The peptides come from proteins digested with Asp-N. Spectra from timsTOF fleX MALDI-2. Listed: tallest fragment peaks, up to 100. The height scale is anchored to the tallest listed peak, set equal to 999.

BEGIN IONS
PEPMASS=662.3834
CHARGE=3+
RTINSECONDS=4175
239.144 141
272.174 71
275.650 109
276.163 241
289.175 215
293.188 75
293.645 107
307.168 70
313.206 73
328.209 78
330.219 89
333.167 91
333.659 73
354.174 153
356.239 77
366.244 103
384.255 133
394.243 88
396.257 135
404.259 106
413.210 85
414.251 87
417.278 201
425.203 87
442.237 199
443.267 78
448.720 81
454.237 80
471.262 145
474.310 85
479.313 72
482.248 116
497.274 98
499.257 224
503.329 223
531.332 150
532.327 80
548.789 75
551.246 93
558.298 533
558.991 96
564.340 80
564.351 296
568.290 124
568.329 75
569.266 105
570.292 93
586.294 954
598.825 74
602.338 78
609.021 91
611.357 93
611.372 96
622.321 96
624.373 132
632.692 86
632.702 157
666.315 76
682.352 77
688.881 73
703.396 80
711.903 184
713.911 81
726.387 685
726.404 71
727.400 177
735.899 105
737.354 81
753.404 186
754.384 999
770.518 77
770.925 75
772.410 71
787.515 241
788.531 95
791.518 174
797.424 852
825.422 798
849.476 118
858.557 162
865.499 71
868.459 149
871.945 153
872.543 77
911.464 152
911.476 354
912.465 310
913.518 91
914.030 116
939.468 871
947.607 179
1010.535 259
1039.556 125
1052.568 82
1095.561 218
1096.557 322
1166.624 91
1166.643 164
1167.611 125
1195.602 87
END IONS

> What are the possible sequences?
DAVRGSPAANVGVKVFKKAA
Est. probability: 0.99

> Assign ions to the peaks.
293.645 = b6^2; 333.167 = b7-18^2; 333.659 = b7-17^2; 396.257 = y7^2; 413.210 = b9^2; 417.278 = y4; 442.237 = b4; 474.310 = y9^2; 499.257 = b5; 558.298 = a6; 564.351 = y5; 568.290 = b6-18; 569.266 = b6-17; 586.294 = b6; 666.315 = b7-17; 726.387 = a8; 737.354 = b8-17; 754.384 = b8; 791.518 = y7; 797.424 = a9; 825.422 = b9; 911.464 = a10; 939.468 = b10; 947.607 = y9; 1095.561 = b12

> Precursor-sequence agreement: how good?
The theoretical value, m/z 662.3812, yields a relative error of +3.3 ppm.